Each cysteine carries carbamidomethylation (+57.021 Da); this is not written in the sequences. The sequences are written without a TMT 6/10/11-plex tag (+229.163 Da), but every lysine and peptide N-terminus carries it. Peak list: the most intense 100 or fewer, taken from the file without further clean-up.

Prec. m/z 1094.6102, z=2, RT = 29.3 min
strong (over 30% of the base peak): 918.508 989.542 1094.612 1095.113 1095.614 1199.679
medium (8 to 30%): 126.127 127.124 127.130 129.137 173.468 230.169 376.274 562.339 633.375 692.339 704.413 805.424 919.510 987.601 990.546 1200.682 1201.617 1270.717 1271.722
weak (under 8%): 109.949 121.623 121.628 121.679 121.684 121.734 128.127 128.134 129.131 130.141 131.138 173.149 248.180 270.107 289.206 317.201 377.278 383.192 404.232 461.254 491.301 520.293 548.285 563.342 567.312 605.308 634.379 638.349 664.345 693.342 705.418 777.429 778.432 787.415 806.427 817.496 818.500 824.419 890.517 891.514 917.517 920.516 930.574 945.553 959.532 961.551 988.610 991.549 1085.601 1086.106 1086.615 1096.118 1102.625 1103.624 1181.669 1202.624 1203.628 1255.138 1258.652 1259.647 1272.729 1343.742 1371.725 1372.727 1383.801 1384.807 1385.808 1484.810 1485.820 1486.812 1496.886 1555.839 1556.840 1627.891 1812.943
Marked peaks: 126.127 reporter | 127.124 reporter | 127.130 reporter | 128.127 reporter | 128.134 reporter | 129.131 reporter | 129.137 reporter | 130.141 reporter | 131.138 reporter | 230.169 whole tag | 270.107 int(PN(+0.98)G) | 289.206 a1 | 317.201 b1 | 376.274 y1 | 377.278 y1 isotope | 383.192 int(PN(+0.98)GL) | 404.232 b2 | 461.254 b3 | 491.301 y2 | 520.293 a4 | 548.285 b4 | 562.339 y3 | 563.342 y3 isotope | 567.312 int(PN(+0.98)GLLA) | 605.308 b5 | 633.375 y4 | 634.379 y4 isotope | 664.345 a6 | 692.339 b6 | 693.342 b6 isotope | 704.413 y5 | 705.418 y5 isotope | 777.429 a7 | 778.432 a7 isotope | 787.415 b7-H2O | 805.424 b7 | 806.427 b7 isotope | 817.496 y6 | 818.500 y6 isotope | 890.517 a8 | 891.514 a8 isotope | 918.508 b8 | 919.510 b8 isotope | 920.516 b8 2nd isotope | 930.574 y7 | 961.551 a9 | 987.601 y8 | 988.610 y8 isotope | 989.542 b9 | 990.546 b9 isotope | 991.549 b9 2nd isotope | 1085.601 p-H2O^2+ | 1086.106 p-NH3^2+ | 1086.615 p-NH3^2+ isotope | 1094.612 p^2+ | 1095.113 p^2+ isotope | 1095.614 p^2+ 2nd isotope | 1096.118 p^2+ 3rd isotope | 1102.625 y9 | 1103.624 y9 isotope | 1181.669 y10-H2O | 1199.679 y10 | 1200.682 y10 isotope | 1201.617 b11 | 1202.624 b11 isotope | 1203.628 b11 2nd isotope | 1258.652 b12 | 1259.647 b12 isotope | 1270.717 y11 | 1271.722 y11 isotope | 1272.729 y11 2nd isotope | 1371.725 b13 | 1372.727 b13 isotope | 1383.801 y12 | 1384.807 y12 isotope | 1385.808 y12 2nd isotope | 1484.810 b14 | 1485.820 b14 isotope | 1486.812 b14 2nd isotope | 1496.886 y13 | 1555.839 b15 | 1556.840 b15 isotope | 1812.943 b18
Proposed peptide: SSGSGSLLAPN(+0.98)GLLAAADK
Posterior probability: 99%
Competing matches: nothing close
Chemical formula: C89[13C]8H164N22[15N]2O32; Calculated mass: 2187.2153 Da; Cleavages seen: 18 of 18; From protein: glutamine--fructose-6-phosphate transaminase (isomerizing) (CTHT_0003740, G0RZP9); Neutral mass: 2187.206 Da; Residues the ladder does not order: none

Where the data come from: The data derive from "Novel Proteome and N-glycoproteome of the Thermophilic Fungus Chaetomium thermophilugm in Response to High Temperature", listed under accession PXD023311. The sample material stems from Thermochaetoides thermophila. The sample: strain: CGMCC 3.17990; material: mycelium; medium: CCM medium; time: 3 days growth; temperature: 30, 50 and 55 °C mixed in one TMT set; fraction: 5. Digested with trypsin. These are HCD spectra acquired on Q Exactive Plus.